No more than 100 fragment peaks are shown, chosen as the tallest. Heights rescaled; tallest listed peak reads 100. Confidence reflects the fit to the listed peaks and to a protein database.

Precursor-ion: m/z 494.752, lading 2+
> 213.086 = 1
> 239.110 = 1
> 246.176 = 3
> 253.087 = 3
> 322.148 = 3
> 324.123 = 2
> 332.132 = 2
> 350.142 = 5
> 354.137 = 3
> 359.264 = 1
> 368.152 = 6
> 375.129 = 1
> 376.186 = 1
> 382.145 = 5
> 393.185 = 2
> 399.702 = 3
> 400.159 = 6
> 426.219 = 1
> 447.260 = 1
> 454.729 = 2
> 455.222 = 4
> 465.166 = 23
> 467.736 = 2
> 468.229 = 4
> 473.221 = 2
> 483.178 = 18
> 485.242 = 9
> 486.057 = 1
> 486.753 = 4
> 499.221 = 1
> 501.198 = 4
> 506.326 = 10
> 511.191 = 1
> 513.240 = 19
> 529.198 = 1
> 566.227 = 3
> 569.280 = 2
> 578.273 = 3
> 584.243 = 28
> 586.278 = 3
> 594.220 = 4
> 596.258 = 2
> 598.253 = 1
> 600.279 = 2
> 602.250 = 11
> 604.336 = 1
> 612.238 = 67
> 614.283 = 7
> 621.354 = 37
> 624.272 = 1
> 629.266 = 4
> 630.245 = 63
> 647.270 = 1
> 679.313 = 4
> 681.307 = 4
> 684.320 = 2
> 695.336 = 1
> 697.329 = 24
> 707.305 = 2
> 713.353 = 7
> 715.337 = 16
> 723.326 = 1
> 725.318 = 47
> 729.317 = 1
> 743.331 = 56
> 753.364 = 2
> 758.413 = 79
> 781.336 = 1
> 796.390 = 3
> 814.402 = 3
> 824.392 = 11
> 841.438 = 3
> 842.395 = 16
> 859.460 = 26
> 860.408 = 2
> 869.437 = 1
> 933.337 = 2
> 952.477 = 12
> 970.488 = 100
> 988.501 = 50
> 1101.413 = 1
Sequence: ETHDFIVK
Est. probability: 99%
Modified residues: none
Matched intensity: 66%
Measured neutral mass: 987.489 Da
Matched peaks: 246.18 [y2], 359.26 [y3], 506.33 [y4], 621.35 [y5], 758.41 [y6], 859.46 [y7], 368.15 [b3], 483.18 [b4], 630.25 [b5], 743.33 [b6], 842.40 [b7], 841.44 [y7-H2O], 213.09 [b2-H2O], 350.14 [b3-H2O], 465.17 [b4-H2O], 612.24 [b5-H2O], 725.32 [b6-H2O], 824.39 [b7-H2O], 602.25 [a5], 715.34 [a6], 814.40 [a7], 988.50 [precursor], 239.11 [int. TH], 354.14 [int. THD], 400.16 [int. HDF], 513.24 [int. HDFI]

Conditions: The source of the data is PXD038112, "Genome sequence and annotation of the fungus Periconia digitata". Source species: Periconia digitata. The digest was prepared with trypsin. Which instrument? timsTOF Pro.